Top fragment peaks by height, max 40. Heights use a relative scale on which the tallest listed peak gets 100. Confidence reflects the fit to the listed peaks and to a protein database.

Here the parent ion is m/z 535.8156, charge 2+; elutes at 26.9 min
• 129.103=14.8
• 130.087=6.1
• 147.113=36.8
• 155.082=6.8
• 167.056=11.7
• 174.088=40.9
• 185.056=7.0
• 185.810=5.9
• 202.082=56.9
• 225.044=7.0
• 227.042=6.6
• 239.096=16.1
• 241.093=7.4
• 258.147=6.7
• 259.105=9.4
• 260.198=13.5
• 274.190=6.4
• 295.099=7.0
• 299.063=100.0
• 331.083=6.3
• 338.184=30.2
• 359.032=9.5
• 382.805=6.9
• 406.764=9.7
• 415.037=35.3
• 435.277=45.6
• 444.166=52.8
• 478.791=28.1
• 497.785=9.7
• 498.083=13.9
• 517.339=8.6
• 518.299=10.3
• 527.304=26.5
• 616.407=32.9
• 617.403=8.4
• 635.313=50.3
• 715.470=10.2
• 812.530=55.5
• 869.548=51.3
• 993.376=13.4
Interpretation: NSGPVVEKLK
Confidence: secure, 99%
Other possibilities: -
Explained intensity: 54%
Bonds covered: 8 of 9
Source protein: Interstitial collagenase (MMP1, P03956)
Residues the ladder does not order: E7-K8
Fragment annotation: 129.103 (y1-H2O) | 130.087 (y1-NH3) | 147.113 (y1) | 155.082 (int(GP)) | 174.088 (a2) | 185.056 (b2-NH3) | 202.082 (b2) | 241.093 (b3-H2O) | 258.147 (int(EK)) | 259.105 (b3) | 260.198 (y2) | 406.764 (y7^2) | 435.277 (y8^2) | 478.791 (y9^2) | 517.339 (y4) | 527.304 (parent-NH3^2) | 616.407 (y5) | 715.470 (y6) | 812.530 (y7) | 869.548 (y8)

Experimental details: Material from Homo sapiens was analysed. The study compares the secreted proteins (secretome) of parental MDA-MB-231 breast cancer cells and a bone-tropic subclone (1833). Both were grown under normoxia or hypoxia for 24 h. Conditioned media were analysed by label-free proteomics (two repeats) and by SILAC with standard and reverse labelling (two repeats). Sample details: strain: MDA-MB-231 parental; material: conditioned medium (secretome); treatment: normoxia (21% oxygen); time: 24 h; medium: serum-free DMEM; method: label-free. The proteins underwent trypsin digestion. MS/MS fragmentation: HCD.